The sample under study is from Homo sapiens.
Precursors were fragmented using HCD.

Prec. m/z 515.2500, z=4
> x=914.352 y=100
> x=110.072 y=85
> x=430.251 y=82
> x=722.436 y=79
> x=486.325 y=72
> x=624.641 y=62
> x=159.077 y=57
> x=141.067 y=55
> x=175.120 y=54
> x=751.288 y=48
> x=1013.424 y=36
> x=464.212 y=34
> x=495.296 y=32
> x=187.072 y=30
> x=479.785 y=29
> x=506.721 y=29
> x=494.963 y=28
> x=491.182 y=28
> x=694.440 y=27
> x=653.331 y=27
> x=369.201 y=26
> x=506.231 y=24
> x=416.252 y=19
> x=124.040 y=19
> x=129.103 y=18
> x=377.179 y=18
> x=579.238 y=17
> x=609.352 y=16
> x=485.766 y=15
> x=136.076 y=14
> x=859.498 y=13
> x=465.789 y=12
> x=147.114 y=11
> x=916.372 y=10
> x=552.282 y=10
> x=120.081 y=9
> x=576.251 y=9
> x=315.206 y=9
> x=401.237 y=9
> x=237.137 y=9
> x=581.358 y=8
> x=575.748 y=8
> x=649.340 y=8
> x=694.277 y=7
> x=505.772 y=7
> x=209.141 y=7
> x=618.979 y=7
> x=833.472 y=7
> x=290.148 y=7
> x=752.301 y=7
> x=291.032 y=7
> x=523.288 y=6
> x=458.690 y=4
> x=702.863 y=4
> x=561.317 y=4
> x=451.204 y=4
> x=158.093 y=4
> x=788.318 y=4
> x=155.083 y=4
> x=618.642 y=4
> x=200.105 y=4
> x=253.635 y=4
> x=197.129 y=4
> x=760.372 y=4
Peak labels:
* 175.120 = y1
* 290.148 = y2
* 377.179 = y3
* 464.212 = y4
* 579.238 = y5
* 751.288 = y7
* 914.352 = y8
* 1013.424 = y9
* 575.748 = y10²⁺
* 624.641 = y18³⁺
* 187.072 = b2
* 523.288 = b11²⁺
* 158.093 = y1-NH3
* 159.077 = a2
* 155.083 = internal PG
* 209.141 = internal HV-CO
* 237.137 = internal HV
* 110.072 = H immonium
* 136.076 = Y immonium
* 576.251 = y10²⁺ isotope
Match: GEGARPGGIIHVYGDDSSDR (prob. 99%)
Elemental formula: C85H132N28O32; Theoretical neutral mass: 2056.9562 Da; Precursor mass error: +7.1 ppm; Intensity explained: 43%; Source protein: C-Jun-amino-terminal kinase-interacting protein 3 (MAPK8IP3, Q9UPT6); Residues whose order the peaks leave open: G1-E2, G3-I10, G14-D15